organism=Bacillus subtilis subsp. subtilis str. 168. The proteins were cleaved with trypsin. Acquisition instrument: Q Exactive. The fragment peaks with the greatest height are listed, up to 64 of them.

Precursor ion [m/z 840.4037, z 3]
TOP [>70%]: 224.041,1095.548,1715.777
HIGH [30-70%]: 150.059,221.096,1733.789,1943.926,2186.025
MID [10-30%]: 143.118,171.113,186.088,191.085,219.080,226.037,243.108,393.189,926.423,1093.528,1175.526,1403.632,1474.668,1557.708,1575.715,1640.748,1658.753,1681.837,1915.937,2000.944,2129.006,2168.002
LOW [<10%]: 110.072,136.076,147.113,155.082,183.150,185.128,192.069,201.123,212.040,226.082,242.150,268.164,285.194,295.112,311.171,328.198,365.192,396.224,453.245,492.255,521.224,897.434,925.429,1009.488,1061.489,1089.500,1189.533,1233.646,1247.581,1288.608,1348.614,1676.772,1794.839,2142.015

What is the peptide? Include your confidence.
TPGHPEFGHTAGVDATTGPLGQGIAM
Conf.: 99%

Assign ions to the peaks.
ion	m/z
immonium H	110.072
y1	150.059
internal-PG	155.082
a2	171.113
internal-IA	185.128
internal-GQ	186.088
y2	221.096
internal-GIA	242.150
internal-GQG	243.108
internal-GPL	268.164
a4	365.192
b4	393.189
internal-PLGQ	396.224
internal-PLGQG	453.245
b10	1061.489
b23 2+	1093.528
b12	1189.533
b13	1288.608
b14	1403.632
b15	1474.668
b16-H2O	1557.708
b16	1575.715
b17-H2O	1658.753
b17	1676.772
b18-H2O	1715.777
b18	1733.789
a20	1915.937
b20	1943.926
b21	2000.944
b22	2129.006
b23-H2O	2168.002
b23	2186.025

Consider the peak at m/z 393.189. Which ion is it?
At m/z 393.189 the ion is b4, which denotes the first 4 residues (TPGH), charge 1+.

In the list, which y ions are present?
y1 and y2.

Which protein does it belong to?
Transketolase (tkt, P45694), residues 98 to 123.